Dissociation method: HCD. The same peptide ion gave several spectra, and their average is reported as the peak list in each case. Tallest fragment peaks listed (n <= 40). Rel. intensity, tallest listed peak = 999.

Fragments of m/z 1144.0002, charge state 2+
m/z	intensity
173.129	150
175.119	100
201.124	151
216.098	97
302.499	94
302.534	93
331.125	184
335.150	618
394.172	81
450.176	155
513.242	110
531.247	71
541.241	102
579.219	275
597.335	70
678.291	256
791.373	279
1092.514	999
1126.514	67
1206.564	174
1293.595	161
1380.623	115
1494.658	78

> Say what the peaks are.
[(175.119, "y1"), (335.150, "y2"), (450.176, "y3"), (579.219, "y4"), (791.373, "y6"), (1092.514, "y9"), (1206.564, "y10"), (1293.595, "y11"), (1380.623, "y12"), (1494.658, "y13"), (201.124, "b2"), (531.247, "b5"), (173.129, "a2"), (216.098, "int SQ"), (331.125, "int SQD")]

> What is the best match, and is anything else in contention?
SLSQDFDNSSNPGFLVEDC(cam)R (confidence 99%)

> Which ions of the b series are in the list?
b2 and b5.

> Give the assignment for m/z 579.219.
Peak m/z 579.219 -> y4: the last 4 residues (EDCR), charge 1+.

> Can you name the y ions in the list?
y1, y2, y3, y4, y6, y9, y10, y11, y12 and y13.

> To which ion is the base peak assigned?
Ion y9 is the peak at m/z 1092.514: the last 9 residues (PGFLVEDCR), charge 1+.